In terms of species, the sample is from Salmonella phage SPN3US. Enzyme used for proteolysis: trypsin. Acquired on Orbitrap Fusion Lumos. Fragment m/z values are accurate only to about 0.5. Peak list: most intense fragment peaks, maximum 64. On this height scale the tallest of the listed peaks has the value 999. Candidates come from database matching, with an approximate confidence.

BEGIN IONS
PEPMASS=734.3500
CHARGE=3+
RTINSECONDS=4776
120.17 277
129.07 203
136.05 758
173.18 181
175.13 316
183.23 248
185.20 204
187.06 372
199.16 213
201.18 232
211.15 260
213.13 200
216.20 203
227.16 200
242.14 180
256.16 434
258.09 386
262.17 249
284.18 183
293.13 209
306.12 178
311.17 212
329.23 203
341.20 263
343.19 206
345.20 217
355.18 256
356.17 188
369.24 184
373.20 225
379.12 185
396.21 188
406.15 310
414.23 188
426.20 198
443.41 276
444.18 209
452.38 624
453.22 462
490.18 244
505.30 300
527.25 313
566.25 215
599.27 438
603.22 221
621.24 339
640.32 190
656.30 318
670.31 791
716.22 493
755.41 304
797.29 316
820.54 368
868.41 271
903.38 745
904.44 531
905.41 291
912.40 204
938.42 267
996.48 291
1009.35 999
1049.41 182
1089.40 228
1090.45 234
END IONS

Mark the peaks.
[(175.13, "y1"), (453.22, "y3"), (227.16, "y3++"), (566.25, "y4"), (797.29, "y6"), (912.40, "y7"), (1009.35, "y8"), (505.30, "y8++"), (256.16, "b3"), (369.24, "b4"), (527.25, "b6"), (640.32, "b7"), (426.20, "b9-H2O++"), (341.20, "a4"), (136.05, "Y immonium")]

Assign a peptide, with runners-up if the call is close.
#1 AALISALQTC(cam)YPDC(cam)AIYDR | 99%

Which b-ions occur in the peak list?
b3, b4, b6 and b7.

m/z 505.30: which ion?
The ion at m/z 505.30 is y8++, corresponding to the last 8 residues (PDCAIYDR), charge 2+.

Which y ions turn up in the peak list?
y1, y3, y4, y6, y7 and y8.